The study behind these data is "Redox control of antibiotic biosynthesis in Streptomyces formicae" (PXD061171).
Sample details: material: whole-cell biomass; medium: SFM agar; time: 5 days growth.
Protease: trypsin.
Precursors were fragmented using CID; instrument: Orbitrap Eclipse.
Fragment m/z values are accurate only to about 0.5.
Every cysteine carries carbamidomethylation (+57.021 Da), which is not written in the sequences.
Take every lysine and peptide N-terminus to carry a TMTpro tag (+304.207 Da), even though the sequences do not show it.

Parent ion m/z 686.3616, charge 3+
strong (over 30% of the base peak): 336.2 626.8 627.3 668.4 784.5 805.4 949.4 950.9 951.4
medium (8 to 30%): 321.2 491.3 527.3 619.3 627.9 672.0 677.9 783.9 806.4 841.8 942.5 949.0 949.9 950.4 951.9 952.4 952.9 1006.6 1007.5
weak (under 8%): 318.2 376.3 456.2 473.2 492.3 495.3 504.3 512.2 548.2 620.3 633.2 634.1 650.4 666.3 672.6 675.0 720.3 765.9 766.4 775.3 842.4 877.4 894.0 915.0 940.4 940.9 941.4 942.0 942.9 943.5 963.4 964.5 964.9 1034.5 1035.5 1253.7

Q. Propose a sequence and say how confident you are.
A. ADGAADGTAPTAARPSAPR (99%)

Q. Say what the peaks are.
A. y(5) = 527.3, y(10)++ = 512.2, y(13)++ = 626.8, y(17)++ = 783.9, y(18)++ = 841.8, b(1) = 376.3, b(2) = 491.3, b(3) = 548.2, b(4) = 619.3, b(6) = 805.4, b(8) = 963.4, b(9) = 1034.5, b(14)++ = 765.9, b(18)++ = 942.5, b(2)-H2O = 473.2, y(10)-NH3 or a(9) = 1006.6, b(2) 13C = 492.3, b(4) 13C = 620.3, b(6) 13C = 806.4, b(9) 13C = 1035.5

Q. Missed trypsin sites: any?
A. No, none.

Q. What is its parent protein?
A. DNA polymerase III epsilon subunit (KY5_2824, A0A291Q889), residues 455 to 473.

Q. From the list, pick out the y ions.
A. y5, y10, y13, y17 and y18.